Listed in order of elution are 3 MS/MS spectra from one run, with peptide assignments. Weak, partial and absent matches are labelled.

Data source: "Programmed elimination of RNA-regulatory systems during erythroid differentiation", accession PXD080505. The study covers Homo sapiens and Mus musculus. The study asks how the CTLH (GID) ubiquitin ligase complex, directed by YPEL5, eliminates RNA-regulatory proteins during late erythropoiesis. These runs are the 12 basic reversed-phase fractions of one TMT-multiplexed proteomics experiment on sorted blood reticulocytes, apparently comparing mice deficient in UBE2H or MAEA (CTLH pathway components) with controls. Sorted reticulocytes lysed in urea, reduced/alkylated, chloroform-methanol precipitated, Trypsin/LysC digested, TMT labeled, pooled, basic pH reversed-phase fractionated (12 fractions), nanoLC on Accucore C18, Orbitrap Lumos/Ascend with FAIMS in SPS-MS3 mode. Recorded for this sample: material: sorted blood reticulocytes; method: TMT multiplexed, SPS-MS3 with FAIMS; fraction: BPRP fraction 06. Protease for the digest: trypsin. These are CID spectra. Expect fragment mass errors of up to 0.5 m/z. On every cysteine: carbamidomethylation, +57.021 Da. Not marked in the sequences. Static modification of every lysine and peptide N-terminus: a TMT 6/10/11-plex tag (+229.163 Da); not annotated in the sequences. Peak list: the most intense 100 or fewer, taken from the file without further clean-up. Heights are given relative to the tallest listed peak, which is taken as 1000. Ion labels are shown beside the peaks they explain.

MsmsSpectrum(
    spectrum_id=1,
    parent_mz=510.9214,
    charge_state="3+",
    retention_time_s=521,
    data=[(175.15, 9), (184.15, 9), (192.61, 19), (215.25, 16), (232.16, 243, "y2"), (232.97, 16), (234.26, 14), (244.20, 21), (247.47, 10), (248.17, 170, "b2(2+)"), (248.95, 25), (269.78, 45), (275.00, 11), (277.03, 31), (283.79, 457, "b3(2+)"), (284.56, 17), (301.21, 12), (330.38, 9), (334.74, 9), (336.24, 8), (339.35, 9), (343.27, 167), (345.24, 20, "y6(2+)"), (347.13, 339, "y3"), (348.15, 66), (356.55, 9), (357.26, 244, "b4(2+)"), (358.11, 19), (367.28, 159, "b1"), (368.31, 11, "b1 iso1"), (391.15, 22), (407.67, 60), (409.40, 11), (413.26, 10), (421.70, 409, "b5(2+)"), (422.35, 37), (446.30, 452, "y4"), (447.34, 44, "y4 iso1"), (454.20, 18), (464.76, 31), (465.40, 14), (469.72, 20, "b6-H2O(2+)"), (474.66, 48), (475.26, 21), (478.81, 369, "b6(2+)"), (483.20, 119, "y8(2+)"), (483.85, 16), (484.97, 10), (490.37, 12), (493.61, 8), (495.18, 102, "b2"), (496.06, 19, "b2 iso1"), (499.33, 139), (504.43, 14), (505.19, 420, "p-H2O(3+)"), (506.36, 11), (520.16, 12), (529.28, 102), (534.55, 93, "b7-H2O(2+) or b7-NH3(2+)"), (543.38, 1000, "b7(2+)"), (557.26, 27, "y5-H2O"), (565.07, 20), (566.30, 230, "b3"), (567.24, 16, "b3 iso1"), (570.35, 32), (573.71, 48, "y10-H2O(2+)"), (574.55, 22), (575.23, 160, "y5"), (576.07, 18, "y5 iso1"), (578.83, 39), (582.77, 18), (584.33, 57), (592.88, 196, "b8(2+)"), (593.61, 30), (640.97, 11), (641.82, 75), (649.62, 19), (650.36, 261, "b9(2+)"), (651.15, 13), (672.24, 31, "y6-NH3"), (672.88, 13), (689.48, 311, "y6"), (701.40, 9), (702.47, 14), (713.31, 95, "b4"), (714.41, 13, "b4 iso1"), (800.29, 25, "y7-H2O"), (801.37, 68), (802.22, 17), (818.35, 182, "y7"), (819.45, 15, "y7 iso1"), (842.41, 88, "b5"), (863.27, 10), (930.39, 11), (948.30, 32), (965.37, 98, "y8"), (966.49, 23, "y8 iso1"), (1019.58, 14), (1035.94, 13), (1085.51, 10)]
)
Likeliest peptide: HQAFENEVN(deam)GR (secure)

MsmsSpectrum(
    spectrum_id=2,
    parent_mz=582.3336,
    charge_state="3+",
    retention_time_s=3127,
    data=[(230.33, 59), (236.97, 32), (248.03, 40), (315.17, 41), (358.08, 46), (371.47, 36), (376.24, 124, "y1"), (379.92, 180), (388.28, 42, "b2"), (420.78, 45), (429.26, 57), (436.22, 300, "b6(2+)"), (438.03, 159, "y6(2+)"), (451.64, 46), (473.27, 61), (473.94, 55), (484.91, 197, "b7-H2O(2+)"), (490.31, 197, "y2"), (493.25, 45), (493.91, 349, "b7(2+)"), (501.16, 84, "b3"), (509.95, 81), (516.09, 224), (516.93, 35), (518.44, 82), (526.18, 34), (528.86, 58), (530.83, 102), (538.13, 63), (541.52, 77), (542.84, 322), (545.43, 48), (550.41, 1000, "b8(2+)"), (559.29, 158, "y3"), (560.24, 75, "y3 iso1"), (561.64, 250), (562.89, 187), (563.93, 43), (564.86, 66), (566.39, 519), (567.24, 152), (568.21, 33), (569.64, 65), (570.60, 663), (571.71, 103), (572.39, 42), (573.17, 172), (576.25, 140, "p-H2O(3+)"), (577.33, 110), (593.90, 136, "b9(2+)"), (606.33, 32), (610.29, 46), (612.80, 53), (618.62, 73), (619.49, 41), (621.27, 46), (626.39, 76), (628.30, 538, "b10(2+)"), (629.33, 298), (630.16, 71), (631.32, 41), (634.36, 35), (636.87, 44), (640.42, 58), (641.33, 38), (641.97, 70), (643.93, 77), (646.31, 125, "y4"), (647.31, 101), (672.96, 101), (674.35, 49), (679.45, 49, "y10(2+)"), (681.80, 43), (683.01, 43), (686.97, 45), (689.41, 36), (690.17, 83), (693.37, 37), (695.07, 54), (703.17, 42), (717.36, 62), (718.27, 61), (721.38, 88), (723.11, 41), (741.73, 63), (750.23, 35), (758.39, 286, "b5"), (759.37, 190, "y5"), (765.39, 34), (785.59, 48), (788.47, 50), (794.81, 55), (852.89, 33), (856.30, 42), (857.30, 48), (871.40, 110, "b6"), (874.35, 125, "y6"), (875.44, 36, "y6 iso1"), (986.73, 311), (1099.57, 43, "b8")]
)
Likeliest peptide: ASLQELDLSS(-h2o)NK (favoured); ASLQELDLS(-h2o)SNK (outside chance)
The doubt is over which residue is modified.

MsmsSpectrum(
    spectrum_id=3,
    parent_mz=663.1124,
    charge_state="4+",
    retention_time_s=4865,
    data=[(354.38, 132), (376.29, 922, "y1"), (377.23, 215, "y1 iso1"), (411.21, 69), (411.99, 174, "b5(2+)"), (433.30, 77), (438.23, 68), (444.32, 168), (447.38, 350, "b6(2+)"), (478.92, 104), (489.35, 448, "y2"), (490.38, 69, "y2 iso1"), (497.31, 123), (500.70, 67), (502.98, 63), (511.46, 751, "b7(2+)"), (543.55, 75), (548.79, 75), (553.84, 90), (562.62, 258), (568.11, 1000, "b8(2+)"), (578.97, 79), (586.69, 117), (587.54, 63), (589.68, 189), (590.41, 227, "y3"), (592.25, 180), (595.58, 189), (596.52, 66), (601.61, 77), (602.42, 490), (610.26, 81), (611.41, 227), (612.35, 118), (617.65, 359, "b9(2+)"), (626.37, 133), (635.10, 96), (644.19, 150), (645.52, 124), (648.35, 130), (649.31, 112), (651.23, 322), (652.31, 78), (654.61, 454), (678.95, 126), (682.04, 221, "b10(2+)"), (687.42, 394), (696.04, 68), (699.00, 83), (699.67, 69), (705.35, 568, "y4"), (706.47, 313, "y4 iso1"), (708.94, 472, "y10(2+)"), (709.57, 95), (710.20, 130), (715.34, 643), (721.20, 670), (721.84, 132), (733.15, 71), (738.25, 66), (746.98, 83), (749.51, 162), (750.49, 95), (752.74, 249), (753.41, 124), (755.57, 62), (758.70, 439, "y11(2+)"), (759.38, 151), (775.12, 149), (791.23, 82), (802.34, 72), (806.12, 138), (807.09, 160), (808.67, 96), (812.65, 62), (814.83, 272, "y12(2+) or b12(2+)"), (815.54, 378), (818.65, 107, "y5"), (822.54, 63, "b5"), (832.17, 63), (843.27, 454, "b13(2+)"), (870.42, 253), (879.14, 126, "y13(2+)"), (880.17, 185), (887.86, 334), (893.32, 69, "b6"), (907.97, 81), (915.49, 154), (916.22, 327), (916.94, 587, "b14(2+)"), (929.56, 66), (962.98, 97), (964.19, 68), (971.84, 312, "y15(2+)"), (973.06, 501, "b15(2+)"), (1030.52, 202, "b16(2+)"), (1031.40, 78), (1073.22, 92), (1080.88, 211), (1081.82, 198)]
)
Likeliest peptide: LHDINAQLVEDQGFLDTLK and a sodium ion in place of a proton (+21.982 Da), position not fixed by the fragments (probable)